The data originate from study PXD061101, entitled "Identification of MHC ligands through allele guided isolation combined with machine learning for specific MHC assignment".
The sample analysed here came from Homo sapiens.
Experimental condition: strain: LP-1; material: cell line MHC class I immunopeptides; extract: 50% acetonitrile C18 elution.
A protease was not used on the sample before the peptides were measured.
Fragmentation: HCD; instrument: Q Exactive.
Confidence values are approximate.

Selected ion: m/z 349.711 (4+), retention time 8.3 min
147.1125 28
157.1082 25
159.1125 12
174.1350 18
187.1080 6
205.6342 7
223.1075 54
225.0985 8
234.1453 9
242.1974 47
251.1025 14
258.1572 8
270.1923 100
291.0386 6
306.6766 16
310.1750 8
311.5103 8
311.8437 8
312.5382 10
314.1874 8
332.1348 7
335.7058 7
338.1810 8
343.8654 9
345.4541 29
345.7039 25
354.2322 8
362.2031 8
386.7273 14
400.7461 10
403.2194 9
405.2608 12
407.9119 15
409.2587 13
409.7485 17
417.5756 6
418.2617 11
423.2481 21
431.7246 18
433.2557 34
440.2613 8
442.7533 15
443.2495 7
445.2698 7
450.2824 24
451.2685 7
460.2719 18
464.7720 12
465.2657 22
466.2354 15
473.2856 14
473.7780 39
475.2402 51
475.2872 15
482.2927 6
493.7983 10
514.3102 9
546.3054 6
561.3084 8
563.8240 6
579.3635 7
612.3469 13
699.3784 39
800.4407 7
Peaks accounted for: 147.1125 y1; 310.1750 y2; 579.3635 y4; 354.2322 y5^2; 418.2617 y6^2; 482.2927 y7^2; 563.8240 y8^2; 270.1923 b2; 433.2557 b3; 561.3084 b4; 409.7485 y6-NH3^2; 473.7780 y7-NH3^2; 800.4407 b6-NH3; 242.1974 a2; 405.2608 a3; 345.4541 prec-NH3^4; 345.7039 prec-NH3^4+i
Interpretation: RIYQQKRLYK (prob. 99%)
Mods: none
Chemical formula: C64H106N20O15
Matched intensity: 38%
Protein match: Contactin-associated protein-like 4 (CNTNAP4, Q9C0A0)
Taxon: Homo sapiens